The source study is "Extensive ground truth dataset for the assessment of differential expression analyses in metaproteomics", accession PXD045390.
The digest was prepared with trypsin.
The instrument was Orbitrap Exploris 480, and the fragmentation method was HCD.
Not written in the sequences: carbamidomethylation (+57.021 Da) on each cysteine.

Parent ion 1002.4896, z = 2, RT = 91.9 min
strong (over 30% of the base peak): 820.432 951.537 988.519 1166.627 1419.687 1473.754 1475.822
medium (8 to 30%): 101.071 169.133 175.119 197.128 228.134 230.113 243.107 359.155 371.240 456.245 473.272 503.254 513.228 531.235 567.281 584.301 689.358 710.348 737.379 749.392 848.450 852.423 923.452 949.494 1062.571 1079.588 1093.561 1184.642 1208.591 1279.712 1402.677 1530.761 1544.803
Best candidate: TQETAPQADLTGTLSDISR
Estimated confidence: good, 90%
PTMs: none
Precursor mass error: -8.0 ppm
Backbone bonds with an ion: 8 of 18
What each peak is: 175.12 y1, 848.45 y8, 949.49 y9, 1062.57 y10, 1473.75 y14, 737.38 y14^2+, 1544.80 y15, 230.11 b2, 359.16 b3, 531.24 b5, 513.23 b5-H2O, 101.07 Imm-Q